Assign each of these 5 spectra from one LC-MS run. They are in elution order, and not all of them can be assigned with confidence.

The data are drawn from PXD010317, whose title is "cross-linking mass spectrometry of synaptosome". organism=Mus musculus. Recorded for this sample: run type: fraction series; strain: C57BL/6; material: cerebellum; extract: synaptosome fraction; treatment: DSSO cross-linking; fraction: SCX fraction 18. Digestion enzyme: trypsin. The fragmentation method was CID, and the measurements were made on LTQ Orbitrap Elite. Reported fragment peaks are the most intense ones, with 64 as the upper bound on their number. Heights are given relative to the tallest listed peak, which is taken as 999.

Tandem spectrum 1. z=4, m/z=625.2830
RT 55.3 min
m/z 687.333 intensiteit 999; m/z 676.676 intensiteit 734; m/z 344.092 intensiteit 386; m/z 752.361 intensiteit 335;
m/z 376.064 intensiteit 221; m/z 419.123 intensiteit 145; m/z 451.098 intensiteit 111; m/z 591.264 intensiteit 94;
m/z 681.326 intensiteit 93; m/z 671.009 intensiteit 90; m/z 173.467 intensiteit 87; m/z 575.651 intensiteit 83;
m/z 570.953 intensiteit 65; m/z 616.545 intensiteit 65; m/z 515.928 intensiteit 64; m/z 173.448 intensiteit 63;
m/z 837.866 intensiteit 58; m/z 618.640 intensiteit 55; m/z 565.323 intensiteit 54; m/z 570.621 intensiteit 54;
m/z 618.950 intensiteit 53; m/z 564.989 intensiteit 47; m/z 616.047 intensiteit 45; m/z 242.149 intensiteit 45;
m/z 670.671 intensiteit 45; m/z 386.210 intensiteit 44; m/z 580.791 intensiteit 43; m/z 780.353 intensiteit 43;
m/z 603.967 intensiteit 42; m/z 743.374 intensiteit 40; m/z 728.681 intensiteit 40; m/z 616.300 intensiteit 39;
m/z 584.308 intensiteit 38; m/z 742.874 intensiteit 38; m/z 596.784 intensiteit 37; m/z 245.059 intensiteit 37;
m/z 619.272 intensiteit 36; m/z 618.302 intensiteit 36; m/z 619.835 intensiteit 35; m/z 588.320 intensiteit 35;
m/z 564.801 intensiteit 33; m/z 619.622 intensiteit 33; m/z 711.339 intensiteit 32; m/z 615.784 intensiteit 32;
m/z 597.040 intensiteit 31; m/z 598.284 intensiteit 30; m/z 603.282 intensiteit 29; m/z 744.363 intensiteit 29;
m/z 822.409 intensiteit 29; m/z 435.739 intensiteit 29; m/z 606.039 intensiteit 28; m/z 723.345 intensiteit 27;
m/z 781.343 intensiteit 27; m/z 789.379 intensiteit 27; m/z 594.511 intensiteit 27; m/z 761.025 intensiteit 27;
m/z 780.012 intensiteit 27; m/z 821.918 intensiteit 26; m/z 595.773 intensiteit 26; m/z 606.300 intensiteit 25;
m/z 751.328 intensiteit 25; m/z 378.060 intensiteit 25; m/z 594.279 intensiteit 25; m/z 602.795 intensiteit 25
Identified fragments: no assignments
Peptide: unknown

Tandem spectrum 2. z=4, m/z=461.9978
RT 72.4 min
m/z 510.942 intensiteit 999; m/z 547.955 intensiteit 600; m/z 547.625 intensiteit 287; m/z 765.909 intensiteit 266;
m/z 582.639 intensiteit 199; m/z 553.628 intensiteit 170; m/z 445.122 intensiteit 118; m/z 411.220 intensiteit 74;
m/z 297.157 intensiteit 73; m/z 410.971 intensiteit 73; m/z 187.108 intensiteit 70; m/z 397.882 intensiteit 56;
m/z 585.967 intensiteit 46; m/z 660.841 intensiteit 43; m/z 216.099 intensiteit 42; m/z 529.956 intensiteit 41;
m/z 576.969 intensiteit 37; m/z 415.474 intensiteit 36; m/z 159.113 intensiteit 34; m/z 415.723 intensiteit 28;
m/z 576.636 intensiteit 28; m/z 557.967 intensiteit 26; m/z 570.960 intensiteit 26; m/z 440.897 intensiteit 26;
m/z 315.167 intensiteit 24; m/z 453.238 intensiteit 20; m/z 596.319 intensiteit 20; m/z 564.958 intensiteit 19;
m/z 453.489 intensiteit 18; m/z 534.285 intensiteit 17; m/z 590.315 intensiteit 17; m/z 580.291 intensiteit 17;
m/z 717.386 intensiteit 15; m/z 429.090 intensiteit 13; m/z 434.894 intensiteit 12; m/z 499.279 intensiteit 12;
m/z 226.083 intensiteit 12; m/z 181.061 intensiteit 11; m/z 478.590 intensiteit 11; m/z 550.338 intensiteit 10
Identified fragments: no assignments
Peptide: unidentified

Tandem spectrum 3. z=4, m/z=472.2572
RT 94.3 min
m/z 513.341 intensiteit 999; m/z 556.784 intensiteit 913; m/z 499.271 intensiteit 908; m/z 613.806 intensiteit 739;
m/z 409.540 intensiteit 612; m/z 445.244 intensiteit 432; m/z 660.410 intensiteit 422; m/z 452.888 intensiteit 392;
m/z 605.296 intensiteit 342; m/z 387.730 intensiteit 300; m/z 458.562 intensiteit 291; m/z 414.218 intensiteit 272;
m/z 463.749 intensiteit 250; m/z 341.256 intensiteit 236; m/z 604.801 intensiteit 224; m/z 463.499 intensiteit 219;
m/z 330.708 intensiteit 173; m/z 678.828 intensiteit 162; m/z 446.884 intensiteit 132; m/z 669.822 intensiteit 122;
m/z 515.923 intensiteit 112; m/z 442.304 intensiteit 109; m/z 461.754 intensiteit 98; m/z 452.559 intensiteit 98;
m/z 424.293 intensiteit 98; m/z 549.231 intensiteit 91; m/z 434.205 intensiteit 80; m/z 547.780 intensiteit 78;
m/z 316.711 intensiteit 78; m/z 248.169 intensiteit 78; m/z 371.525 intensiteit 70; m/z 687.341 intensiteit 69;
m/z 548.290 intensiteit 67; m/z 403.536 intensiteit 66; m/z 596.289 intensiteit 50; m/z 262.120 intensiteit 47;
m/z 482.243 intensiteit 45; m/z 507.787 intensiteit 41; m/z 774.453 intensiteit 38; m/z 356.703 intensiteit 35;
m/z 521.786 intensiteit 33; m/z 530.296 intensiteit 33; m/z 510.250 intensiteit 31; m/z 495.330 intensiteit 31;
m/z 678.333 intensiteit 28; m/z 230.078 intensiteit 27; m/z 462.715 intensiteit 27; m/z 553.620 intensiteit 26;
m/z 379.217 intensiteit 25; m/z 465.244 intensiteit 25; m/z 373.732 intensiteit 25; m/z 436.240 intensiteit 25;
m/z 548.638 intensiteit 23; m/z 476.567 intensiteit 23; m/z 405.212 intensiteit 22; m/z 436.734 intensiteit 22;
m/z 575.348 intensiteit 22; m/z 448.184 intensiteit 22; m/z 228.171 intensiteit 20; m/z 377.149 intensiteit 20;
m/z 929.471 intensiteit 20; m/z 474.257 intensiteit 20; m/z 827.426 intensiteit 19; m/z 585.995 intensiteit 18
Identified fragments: y6(2+) at 356.703, b2 at 228.171, b3 at 341.256, b4 at 442.304, b5 at 513.341, b6 at 660.410, b6(2+) at 330.708, b7 at 774.453, b7(2+) at 387.730, b8(2+) at 445.244, b10(2+) at 530.296, y7-NH3(2+) at 405.212, y8-NH3(2+) at 461.754, y10-NH3(2+) at 547.780, y11-NH3(2+) at 604.801, y12-NH3(2+) at 678.333, b4-H2O at 424.293, b5-H2O at 495.330, b5-H2O(2+) at 248.169, b7-NH3(2+) at 379.217, b8-H2O(2+) at 436.240, b8-NH3(2+) at 436.734, b9-NH3 at 929.471, b9-NH3(2+) at 465.244, b10-NH3(2+) at 521.786, int FND at 377.149, int TAFN at 434.205, int AFND at 448.184
Peptide: KVITAFNDGLNHLDSLK at M+1 (highly likely, 85%) or other (less likely, 15%)

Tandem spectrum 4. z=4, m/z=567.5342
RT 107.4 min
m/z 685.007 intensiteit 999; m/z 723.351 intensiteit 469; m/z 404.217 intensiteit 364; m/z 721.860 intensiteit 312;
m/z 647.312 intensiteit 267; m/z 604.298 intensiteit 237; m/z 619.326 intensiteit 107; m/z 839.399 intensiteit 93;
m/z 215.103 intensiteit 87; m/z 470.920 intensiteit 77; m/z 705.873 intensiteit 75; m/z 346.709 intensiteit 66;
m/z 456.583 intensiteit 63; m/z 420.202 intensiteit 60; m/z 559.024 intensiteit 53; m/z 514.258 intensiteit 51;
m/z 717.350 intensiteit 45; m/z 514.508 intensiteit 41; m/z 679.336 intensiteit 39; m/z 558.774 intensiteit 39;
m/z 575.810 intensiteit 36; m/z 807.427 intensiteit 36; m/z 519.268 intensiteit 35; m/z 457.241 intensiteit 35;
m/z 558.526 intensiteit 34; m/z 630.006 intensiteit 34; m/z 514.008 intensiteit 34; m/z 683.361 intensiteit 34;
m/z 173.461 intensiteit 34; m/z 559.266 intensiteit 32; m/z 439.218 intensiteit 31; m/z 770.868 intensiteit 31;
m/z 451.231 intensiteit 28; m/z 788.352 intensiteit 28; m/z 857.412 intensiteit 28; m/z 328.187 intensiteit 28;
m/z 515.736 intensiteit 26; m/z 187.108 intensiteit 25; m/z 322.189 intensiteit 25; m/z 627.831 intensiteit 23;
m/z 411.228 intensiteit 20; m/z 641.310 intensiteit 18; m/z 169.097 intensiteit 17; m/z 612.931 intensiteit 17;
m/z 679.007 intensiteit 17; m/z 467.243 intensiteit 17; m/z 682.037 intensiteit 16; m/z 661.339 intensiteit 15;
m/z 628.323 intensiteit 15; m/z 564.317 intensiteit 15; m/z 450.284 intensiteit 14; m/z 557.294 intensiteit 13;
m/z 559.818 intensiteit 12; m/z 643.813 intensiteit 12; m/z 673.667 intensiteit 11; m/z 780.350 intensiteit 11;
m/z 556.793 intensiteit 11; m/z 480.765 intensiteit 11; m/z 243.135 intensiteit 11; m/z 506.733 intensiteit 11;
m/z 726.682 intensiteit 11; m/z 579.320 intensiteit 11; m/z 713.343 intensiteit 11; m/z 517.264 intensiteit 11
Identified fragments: y2 at 322.189, y5(2+) at 346.709, y6(2+) at 411.228, y8(2+) at 519.268, y9(2+) at 575.810
Peptide: SLDTNEVTQEITDETRIFR (about even, 40%) or other (about even, 60%)

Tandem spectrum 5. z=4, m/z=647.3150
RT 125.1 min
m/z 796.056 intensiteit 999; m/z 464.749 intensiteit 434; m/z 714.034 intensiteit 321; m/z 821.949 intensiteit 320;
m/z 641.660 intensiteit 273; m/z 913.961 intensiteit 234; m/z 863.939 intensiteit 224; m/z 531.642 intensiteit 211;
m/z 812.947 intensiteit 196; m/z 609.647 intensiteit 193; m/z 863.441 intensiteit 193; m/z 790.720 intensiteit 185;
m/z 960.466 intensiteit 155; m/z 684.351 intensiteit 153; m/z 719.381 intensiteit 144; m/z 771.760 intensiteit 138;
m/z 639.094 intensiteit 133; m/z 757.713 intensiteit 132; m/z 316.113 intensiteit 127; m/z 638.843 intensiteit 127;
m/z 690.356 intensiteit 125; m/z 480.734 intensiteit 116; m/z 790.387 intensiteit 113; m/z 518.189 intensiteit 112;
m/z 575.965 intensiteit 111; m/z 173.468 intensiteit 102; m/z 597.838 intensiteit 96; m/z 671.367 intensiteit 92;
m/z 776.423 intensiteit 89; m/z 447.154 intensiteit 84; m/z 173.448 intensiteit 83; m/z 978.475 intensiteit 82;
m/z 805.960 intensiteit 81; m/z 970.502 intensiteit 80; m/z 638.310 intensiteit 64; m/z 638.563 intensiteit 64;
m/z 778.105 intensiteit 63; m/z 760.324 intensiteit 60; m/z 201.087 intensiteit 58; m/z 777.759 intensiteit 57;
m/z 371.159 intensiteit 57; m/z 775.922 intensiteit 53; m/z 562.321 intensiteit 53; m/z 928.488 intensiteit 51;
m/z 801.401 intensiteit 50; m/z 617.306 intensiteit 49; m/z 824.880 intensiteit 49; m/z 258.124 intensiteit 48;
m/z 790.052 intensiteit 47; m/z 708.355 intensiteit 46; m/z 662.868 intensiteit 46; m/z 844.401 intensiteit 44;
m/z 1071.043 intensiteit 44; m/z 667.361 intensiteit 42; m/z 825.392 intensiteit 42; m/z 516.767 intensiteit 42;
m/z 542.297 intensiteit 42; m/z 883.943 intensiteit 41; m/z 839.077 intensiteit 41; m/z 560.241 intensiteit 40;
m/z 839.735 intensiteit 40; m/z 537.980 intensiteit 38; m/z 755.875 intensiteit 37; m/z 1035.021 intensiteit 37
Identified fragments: no assignments
Peptide: no peptide assigned